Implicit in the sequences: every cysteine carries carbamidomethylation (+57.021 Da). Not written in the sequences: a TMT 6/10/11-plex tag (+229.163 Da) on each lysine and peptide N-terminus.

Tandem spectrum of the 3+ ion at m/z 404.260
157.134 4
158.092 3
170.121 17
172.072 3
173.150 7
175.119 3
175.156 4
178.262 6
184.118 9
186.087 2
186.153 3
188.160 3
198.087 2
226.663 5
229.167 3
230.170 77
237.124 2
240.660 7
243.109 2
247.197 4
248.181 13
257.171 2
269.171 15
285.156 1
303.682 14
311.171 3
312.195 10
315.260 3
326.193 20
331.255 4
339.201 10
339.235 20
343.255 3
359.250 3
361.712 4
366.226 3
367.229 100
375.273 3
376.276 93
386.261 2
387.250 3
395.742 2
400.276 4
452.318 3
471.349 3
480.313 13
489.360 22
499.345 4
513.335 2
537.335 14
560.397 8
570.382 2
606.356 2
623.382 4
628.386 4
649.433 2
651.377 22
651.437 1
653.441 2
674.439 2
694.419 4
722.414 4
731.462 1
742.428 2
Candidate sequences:
- HLGNAIK (0.99)
Modified residues: only the fixed ones; Molecular formula: C49[13C]8H97N13[15N]2O13; Monoisotopic mass: 1209.7599 Da; Cleavages seen: 6 of 6
Assignments: 158.092 is internal NA-CO | 172.072 is internal GN | 184.118 is b1++ | 186.087 is internal NA | 230.170 is intact tag | 240.660 is b2++ | 243.109 is internal GNA | 269.171 is b3++ | 285.156 is internal LGN | 326.193 is b4++ | 339.235 is a1 | 359.250 is y1-NH3 | 361.712 is b5++ | 367.229 is b1 | 376.276 is y1 | 452.318 is a2 | 471.349 is y2-H2O | 480.313 is b2 | 489.360 is y2 | 537.335 is b3 | 560.397 is y3 | 623.382 is a4 | 651.377 is b4 | 674.439 is y4 | 694.419 is a5 | 722.414 is b5 | 731.462 is y5

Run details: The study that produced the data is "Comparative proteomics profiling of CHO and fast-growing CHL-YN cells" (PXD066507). Source species: Cricetulus griseus. Conditions of this sample: tmt channels: CHO-K1-IgG cells, CHL-YN-IgG cells, lung tissue (triplicates); fraction: 12. Cleavage enzyme: trypsin. Tandem mass spectra were obtained on Orbitrap Fusion Lumos by means of HCD fragmentation.